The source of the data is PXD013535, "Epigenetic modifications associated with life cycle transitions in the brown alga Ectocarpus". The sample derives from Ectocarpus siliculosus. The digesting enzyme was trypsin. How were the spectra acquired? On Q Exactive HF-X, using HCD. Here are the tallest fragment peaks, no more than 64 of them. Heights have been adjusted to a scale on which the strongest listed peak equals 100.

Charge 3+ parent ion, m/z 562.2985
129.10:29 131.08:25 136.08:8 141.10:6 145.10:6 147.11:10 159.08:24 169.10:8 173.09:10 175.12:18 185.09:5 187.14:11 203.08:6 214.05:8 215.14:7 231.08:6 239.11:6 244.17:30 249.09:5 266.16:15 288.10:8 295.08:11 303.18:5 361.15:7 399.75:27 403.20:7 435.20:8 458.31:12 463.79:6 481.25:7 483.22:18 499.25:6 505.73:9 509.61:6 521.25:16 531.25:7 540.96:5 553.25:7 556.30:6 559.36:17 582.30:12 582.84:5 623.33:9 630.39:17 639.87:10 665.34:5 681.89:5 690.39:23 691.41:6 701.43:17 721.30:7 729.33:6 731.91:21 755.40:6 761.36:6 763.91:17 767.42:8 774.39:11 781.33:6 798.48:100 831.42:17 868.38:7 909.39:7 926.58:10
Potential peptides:
1) GTM(+15.99)TNTHKPAATGIIR	0.99
PTMs: oxidation on M3 | Monoisotopic mass: 1683.8726 Da | Error: +0.6 ppm | Intensity explained: 58% | Cleavages seen: 11 of 15 | Organism: Ectocarpus siliculosus | Neutral mass: 1683.874 Da
Ions assigned:
129.10 29 n/a
131.08 25 a2
136.08 8 n/a
141.10 6 int. PA-CO
145.10 6 int. AT-CO
147.11 10 n/a
159.08 24 b2
169.10 8 int. PA
173.09 10 int. AT
175.12 18 y1
185.09 5 n/a
187.14 11 n/a
203.08 6 n/a
214.05 8 n/a
215.14 7 n/a
231.08 6 int. TM(+15.99)-H2O
239.11 6 int. TH
244.17 30 n/a
249.09 5 int. TM(+15.99)
266.16 15 int. HK
288.10 8 b3-H2O
295.08 11 n/a
303.18 5 n/a
361.15 7 n/a
399.75 27 y8++
403.20 7 n/a
435.20 8 b8-H2O++
458.31 12 y4
463.79 6 y9++
481.25 7 int. NTHK
483.22 18 n/a
499.25 6 n/a
505.73 9 n/a
509.61 6 y14+++
521.25 16 n/a
531.25 7 n/a
540.96 5 precursor-CH4SO+++
553.25 7 n/a
556.30 6 n/a
559.36 17 y5
582.30 12 n/a
582.84 5 y11++
623.33 9 n/a
630.39 17 y6
639.87 10 y12++
665.34 5 n/a
681.89 5 n/a
690.39 23 y13++
691.41 6 n/a
701.43 17 y7
721.30 7 n/a
729.33 6 n/a
731.91 21 y14-CH4SO++
755.40 6 y14-NH3++
761.36 6 n/a
763.91 17 y14++
767.42 8 n/a
774.39 11 n/a
781.33 6 n/a
798.48 100 y8
831.42 17 n/a
868.38 7 n/a
909.39 7 n/a
926.58 10 y9